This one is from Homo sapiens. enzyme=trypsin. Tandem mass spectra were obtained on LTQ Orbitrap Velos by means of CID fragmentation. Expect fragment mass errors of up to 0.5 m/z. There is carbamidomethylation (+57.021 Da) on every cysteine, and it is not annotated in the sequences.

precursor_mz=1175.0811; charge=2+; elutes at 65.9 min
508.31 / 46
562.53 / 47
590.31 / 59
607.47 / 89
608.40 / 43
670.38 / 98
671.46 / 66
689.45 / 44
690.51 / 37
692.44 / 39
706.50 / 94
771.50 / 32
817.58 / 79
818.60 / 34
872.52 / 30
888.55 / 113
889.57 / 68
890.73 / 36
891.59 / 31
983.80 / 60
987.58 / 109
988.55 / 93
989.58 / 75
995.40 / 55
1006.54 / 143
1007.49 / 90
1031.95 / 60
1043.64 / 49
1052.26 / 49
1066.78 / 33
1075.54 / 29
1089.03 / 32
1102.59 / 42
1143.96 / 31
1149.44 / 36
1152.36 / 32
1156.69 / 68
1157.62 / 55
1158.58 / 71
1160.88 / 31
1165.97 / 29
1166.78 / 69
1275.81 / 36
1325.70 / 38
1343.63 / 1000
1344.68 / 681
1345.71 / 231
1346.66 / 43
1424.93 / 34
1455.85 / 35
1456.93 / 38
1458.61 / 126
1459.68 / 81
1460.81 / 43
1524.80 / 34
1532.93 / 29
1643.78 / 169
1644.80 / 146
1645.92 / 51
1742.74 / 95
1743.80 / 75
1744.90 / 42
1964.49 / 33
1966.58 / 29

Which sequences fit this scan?
FVNFVVGQDPGSDVAFHFNPR (prob. 0.99)

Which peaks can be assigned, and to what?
[(670.38, "y5"), (817.58, "y6 +F"), (888.55, "y7 +A"), (987.58, "y8 +V"), (1102.59, "y9 +D"), (1343.63, "y12 +PGS"), (1458.61, "y13 +D"), (1643.78, "y15 +GQ"), (1742.74, "y16 +V"), (1052.26, "y19++ +NFV"), (508.31, "b4"), (607.47, "b5 +V"), (706.50, "b6 +V"), (1006.54, "b9 +GQD"), (1532.93, "b15"), (1325.70, "y12-H2O"), (590.31, "b5-NH3"), (689.45, "b6-NH3"), (1075.54, "a10"), (608.40, "b5 iso1"), (818.60, "y6 iso1"), (889.57, "y7 iso1"), (1007.49, "b9 iso1"), (1344.68, "y12 iso1"), (1459.68, "y13 iso1"), (1644.80, "y15 iso1"), (1743.80, "y16 iso1")]

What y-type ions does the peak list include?
y5, y6, y7, y8, y9, y12, y13, y15, y16 and y19.

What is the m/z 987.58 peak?
The peak at m/z 987.58 is y8: the last 8 residues (VAFHFNPR), charge 1+.

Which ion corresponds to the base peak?
That's y12 at m/z 1343.63, in other words the last 12 residues (PGSDVAFHFNPR), charge 1+.

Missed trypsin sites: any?
No.